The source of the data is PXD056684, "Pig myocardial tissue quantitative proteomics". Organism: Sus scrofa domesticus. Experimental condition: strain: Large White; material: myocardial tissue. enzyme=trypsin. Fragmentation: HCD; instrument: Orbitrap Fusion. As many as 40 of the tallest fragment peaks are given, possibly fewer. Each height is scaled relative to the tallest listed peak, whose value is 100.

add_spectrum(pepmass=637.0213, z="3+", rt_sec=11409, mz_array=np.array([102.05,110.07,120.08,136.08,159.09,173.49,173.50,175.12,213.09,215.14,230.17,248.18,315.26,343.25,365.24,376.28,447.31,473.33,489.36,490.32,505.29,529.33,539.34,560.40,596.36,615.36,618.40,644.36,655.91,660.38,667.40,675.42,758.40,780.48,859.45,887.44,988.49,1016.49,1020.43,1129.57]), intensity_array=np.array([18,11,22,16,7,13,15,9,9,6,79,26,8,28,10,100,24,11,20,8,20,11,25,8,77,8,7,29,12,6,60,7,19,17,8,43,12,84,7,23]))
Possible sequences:
1. [TMT6plex]-IWDNEELLAGYK[TMT6plex]: 99%
Molecular formula: C83[13C]8H139N17[15N]2O25
Mass error: +1.2 ppm
Share of listed intensity explained: 72%
Bond coverage: 11 of 11
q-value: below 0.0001
Neutral mass: 1908.042 Da
Ions assigned:
| m/z | ion |
|---|---|
| 376.28 | y(1) |
| 1016.49 | b(6) |
| 230.17 | whole tag |
| 596.36 | y(3) |
| 667.40 | y(4) |
| 887.44 | b(5) |
| 644.36 | b(3) |
| 343.25 | b(1) |
| 539.34 | y(2) |
| 1129.57 | b(7) |
| 758.40 | b(4) |
| 102.05 | E immonium |
| 780.48 | y(5) |
| 136.08 | Y immonium |
| 988.49 | a(6) |
| 529.33 | b(2) |
| 315.26 | a(1) |
| 859.45 | a(5) |
| 159.09 | W immonium |